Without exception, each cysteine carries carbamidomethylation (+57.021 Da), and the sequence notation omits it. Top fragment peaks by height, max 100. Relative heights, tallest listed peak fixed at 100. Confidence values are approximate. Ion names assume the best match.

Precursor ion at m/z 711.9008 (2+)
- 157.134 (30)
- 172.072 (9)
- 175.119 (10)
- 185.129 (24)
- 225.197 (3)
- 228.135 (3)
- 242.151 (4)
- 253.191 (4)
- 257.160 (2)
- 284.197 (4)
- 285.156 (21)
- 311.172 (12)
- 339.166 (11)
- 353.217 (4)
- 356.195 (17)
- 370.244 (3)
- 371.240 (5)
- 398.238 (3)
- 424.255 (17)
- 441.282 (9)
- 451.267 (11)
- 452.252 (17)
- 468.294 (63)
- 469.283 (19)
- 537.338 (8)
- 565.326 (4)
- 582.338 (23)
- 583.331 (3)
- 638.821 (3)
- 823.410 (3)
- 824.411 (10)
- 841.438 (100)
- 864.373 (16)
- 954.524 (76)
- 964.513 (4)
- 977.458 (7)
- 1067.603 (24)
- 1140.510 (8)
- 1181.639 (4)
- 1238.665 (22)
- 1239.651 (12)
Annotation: 841.438 = y7, 954.524 = y8, 468.294 = y4, 157.134 = a2, 185.129 = b2, 1067.603 = y9, 582.338 = y5, 1238.665 = y11, 285.156 = LGN internal, 469.283 = b5, 452.252 = b5-NH3, 356.195 = b4, 339.166 = b4-NH3, 451.267 = b5-H2O, 175.119 = y1, 824.411 = y7-NH3, 172.072 = GN internal, 441.282 = a5, 371.240 = y3, 242.151 = b3, 1181.639 = y10, 228.135 = NL internal, 398.238 = LGNL internal, 257.160 = y2-NH3
Potential peptides:
- ALGNLIQMNPPVR (prob. 99%)
Elemental formula: C62H107N19O17S; Error: +4.0 ppm; Protein match: PyrC-1, dihydroorotase, multifunctional complex type protein (pyrC-1, Q57E74); Taxon: Brucella abortus; Neutral mass: 1421.787 Da; Residues whose order the peaks leave open: A1-L2, Q7-M8, P11-V12

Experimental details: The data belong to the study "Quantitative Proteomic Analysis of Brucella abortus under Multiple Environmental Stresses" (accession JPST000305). The specimen is from Brucella abortus. The protease used was trypsin. Source instrument: Q Exactive.